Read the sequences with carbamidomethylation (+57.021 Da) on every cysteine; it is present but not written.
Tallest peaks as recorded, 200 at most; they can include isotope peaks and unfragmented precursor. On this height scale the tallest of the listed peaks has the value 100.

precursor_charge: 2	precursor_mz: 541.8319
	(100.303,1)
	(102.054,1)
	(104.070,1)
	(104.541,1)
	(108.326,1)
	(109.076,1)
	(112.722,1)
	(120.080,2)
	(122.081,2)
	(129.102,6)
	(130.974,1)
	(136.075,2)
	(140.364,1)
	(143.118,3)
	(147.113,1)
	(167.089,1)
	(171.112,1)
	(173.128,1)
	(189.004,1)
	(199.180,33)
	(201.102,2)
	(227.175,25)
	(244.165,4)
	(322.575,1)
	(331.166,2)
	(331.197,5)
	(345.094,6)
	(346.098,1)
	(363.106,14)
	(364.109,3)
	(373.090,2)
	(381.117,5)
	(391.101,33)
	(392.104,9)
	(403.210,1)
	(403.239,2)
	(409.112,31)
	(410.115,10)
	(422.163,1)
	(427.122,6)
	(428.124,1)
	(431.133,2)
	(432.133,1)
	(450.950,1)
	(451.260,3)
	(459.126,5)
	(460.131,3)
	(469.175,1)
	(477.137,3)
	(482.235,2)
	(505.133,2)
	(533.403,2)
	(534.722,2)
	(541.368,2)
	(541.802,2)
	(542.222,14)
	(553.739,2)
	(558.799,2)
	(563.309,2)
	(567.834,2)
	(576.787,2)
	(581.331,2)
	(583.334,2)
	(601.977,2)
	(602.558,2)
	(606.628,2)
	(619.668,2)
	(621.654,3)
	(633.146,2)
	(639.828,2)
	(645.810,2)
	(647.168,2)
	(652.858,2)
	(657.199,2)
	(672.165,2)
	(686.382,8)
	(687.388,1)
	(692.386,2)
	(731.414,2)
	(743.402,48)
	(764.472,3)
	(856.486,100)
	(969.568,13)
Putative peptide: ILLGGNALSPK
Confidence: confident
Calculated mass: 1081.6495 Da | From protein: MAD2L1-binding protein (MAD2L1BP, Q15013) | Protein positions: 152-162 | Measured neutral mass: 1081.649 Da | Stretches of unproven order: G5-L8
Fragment matches:
y1 147.113
y2 244.165
y3 331.197
y7 686.382
y8 743.402
y9 856.486
y10 969.568
b2 227.175
y1-H2O 129.102
a2 199.180
internal-LG-CO 143.118
internal-LG 171.112
y7 M+1 687.388

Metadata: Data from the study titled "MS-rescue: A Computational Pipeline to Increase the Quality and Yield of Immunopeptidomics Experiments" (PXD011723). The sample derives from Homo sapiens. The peptides under study were measured in the absence of a protease digestion step. Note that the instrument was Orbitrap Fusion Lumos.